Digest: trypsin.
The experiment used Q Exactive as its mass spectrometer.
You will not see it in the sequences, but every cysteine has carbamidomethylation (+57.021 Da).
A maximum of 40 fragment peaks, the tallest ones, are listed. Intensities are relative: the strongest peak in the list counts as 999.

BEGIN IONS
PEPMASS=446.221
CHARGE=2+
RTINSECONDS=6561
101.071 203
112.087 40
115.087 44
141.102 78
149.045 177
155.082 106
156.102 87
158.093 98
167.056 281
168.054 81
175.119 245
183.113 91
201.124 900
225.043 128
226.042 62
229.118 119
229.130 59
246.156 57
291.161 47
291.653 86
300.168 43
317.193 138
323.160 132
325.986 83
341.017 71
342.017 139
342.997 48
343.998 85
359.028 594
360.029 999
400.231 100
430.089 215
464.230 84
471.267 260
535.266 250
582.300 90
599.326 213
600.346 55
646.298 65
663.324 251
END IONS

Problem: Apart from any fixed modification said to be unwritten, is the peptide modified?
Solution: Yes, the following: oxidation on M5.

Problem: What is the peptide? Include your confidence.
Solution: DLQAM(+15.99)AAR, 0.99

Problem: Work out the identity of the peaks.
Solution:
| m/z | ion |
|---|---|
| 175.119 | y1 |
| 246.156 | y2 |
| 317.193 | y3 |
| 464.230 | y4 |
| 535.266 | y5 |
| 663.324 | y6 |
| 229.118 | b2 |
| 158.093 | y1-NH3 |
| 229.130 | y2-NH3 |
| 300.168 | y3-NH3 |
| 400.231 | y4-CH4SO |
| 471.267 | y5-CH4SO |
| 599.326 | y6-CH4SO |
| 201.124 | a2 |
| 101.071 | imm. Q |
| 112.087 | imm. R-NH3 |

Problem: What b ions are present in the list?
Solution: b2.

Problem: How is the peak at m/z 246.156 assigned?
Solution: The ion y2 gives the peak at m/z 246.156; it corresponds to the last 2 residues (AR), charge 1+.